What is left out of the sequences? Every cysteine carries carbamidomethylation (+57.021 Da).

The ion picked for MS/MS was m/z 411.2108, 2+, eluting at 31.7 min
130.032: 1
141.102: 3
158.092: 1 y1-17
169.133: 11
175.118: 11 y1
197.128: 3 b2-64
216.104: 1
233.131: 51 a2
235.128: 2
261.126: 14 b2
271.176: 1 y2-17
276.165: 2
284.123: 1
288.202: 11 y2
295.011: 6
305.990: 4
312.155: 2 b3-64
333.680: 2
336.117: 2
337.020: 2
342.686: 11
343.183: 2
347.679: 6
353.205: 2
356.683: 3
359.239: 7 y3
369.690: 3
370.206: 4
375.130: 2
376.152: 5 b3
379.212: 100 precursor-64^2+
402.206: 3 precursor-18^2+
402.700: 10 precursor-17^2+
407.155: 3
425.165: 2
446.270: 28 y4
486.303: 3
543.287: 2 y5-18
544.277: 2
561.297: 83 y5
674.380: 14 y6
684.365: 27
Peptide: M[Oxidation]LDSALR 0.99
Mods: oxidation on M1
Formula: C33H60N10O12S
Share of listed intensity explained: 76%
Bonds covered: 6 of 6
Organism: Homo sapiens
Measured neutral mass: 820.407 Da
Order not fixed by the main ion series: none

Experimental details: Source species: Homo sapiens. The peptides result from digestion with trypsin. Fragmented by HCD.